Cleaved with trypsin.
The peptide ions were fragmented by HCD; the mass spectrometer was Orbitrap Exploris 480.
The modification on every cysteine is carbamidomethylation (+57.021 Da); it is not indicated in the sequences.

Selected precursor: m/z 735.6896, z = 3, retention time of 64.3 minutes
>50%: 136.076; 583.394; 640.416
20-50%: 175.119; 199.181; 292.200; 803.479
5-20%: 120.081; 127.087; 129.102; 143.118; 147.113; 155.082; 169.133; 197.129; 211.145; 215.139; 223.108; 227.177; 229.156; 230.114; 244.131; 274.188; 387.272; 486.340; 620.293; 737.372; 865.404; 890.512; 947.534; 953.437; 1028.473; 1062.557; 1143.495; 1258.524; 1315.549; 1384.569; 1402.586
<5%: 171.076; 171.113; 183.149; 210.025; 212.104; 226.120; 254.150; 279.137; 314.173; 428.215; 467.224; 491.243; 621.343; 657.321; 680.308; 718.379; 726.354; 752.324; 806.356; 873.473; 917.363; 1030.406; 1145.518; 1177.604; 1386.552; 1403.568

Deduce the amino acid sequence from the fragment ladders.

With m/z 735.6896 and charge 3+, the precursor has a neutral mass of 2204.047 Da.

Reading the y ions from the C-terminus, with water plus a proton (19.018) as the start:
y1 175.119: +156.101 = R
y2 274.188: +99.069 = V
y3 387.272: +113.084 = L/I
y4 486.340: +99.068 = V
y5 583.394: +97.054 = P
y6 640.416: +57.022 = G
y7 803.479: +163.063 = Y
y8 890.512: +87.033 = S
y9 947.534: +57.022 = G
y10 1062.557: +115.023 = D
The whole peptide (MH+) lies 1142.50 above the last y ion, matching a gap, left open

b fragments, read from the N-terminus, starting with one proton (1.007):
b2 227.177: +226.170 = maybe L/I + L/I
b ion 621.343: +394.166 = a gap, left open
b ion 865.404: +244.061 = a gap that fits D + E (order open)
b ion 1028.473: +163.069 = Y
b ion 1143.495: +115.022 = D
b ion 1258.524: +115.029 = D
b ion 1315.549: +57.025 = G
b ion 1402.586: +87.037 = S

Result: <gap 226.170><gap 394.166><gap 244.061>YDDGSYGPVLVR, incomplete where a mass is shown. Any L could be I.

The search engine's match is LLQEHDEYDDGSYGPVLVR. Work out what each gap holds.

LL accounts for the 226.170 gap (calc. 226.168).
QEH accounts for the 394.166 gap (calc. 394.160).
DE accounts for the 244.061 gap (calc. 244.070).
Its calculated mass is 2204.039 Da, and the precursor gives 2204.047.

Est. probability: 0.99
Labelled peaks: {"imm. Y": 136.076, "y6": 640.416, "y5": 583.394, "y7": 803.479, "a2": 199.181, "y1": 175.119, "y5^2": 292.200, "y3": 387.272, "b12-H2O": 1384.569, "b7": 865.404, "y9": 947.534, "y8": 890.512, "internal PV-CO": 169.133, "y4": 486.340, "internal GP": 155.082, "b2": 227.177, "internal PV": 197.129, "b12": 1402.586, "y2": 274.188, "b9": 1143.495, "y10": 1062.557, "b8": 1028.473, "internal GP-CO": 127.087, "b10": 1258.524, "b11": 1315.549, "b5": 621.343, "internal GPV": 254.150}